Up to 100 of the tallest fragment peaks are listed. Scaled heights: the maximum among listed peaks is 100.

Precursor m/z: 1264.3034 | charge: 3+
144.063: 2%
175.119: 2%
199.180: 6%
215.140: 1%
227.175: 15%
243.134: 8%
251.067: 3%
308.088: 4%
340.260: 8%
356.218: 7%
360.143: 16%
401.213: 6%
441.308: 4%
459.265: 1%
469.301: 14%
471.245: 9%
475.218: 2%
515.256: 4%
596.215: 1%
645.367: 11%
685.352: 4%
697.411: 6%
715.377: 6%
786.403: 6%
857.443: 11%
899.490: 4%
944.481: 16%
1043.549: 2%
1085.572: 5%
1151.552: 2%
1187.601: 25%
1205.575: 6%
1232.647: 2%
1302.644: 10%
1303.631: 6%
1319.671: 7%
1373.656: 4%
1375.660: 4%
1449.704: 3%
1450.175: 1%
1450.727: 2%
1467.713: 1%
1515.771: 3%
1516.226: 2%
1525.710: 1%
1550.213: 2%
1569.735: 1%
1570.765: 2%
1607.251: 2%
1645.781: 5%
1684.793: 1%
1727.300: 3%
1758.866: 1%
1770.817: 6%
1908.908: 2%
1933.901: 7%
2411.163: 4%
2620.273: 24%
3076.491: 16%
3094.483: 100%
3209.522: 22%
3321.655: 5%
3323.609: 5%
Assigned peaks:
ion	m/z
y1	175.119
y5	459.265
y7	645.367
y9	857.443
y10	944.481
y11	1043.549
y13	1187.601
y14	1302.644
y15	1373.656
y18	1645.781
y19	1758.866
y25(2+)	1205.575
y27	2620.273
y31	3094.483
y32	3209.522
b2	227.175
b3	340.260
b4	469.301
b6	697.411
b28(2+)	1467.713
y31-18	3076.491
a2	199.180
a4	441.308
internal LE-28	215.140
internal LE	243.134
internal ILE	356.218
internal LELD	471.245
internal PTFE	475.218
internal PTFEPI	685.352
Proposed sequence: LILELDPTFEPIPTHMNALGSQAN(deam)GSVSPDSVGGGLR
Match confidence: secure, 98%
Theoretical neutral mass: 3789.8884 Da | Bonds covered: 18 of 36 | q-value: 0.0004 | Protein: Tensin-3 (TNS3, Q68CZ2) | Protein positions: 705-741 | Neutral mass: 3789.888 Da

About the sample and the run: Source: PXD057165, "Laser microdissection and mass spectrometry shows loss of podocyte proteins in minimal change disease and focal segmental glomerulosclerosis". The analysed material came from Homo sapiens. Recorded for this sample: material: kidney glomeruli (laser-microdissected, FFPE biopsy); clinical group: minimal change disease. The enzyme used for digestion was trypsin. MS used: Q Exactive.